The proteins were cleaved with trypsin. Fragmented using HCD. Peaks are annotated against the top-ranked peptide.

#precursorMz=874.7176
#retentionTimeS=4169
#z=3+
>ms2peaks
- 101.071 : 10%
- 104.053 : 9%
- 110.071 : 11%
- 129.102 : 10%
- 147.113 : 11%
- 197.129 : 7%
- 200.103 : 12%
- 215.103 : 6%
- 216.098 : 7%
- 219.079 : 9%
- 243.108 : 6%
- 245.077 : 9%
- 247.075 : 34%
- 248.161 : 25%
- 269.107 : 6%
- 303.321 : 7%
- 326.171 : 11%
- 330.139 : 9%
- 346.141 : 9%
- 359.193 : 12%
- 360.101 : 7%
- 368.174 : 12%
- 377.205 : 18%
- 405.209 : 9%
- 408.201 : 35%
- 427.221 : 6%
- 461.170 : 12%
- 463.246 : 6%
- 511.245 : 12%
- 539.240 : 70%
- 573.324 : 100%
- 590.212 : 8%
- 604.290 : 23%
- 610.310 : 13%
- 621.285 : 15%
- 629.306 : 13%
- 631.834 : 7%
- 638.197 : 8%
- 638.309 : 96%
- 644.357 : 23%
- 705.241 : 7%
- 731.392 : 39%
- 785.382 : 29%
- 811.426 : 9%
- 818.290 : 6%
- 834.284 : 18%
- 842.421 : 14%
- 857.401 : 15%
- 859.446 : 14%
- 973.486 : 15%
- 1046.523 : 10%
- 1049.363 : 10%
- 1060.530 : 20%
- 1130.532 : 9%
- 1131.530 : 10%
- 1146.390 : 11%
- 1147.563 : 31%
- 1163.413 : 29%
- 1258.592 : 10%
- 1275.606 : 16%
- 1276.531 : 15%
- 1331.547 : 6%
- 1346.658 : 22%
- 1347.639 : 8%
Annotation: 573.324 is y5; 638.309 is y12++; 731.392 is y7; 247.075 is b2; 1147.563 is y11; 1163.413 is b10; 248.161 is y2; 644.357 is y6; 1346.658 is y13; 1060.530 is y10; 834.284 is b7; 377.205 is y3; 1275.606 is y12; 973.486 is y9; 842.421 is y8-NH3; 859.446 is y8; 629.306 is y12-H2O++; 461.170 is b4; 200.103 is int AQ; 359.193 is y3-H2O; 1146.390 is b10-NH3; 147.113 is y1; 326.171 is int PVE; 129.102 is y1-H2O; 1049.363 is b9; 1258.592 is y12-NH3; 101.071 is imm(Q); 1131.530 is y11-NH3 isotope; 104.053 is imm(M); 346.141 is b3; 330.139 is int SQN; 245.077 is int DE; 1130.532 is y11-NH3; 219.079 is a2; 590.212 is b5; 705.241 is b6; 197.129 is int PV; 216.098 is int SQ; 360.101 is int DED; 427.221 is int PVET; 243.108 is int QN; 215.103 is int DV
Suggested sequence: MDVDEDESQNIAQSSNQSAPVETK - 99%
Chemical formula: C104H168N30O47S
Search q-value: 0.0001
Precursor neutral mass: 2621.131 Da
Order not shown by the fragments: M1-D2, S8-Q9, P20-V21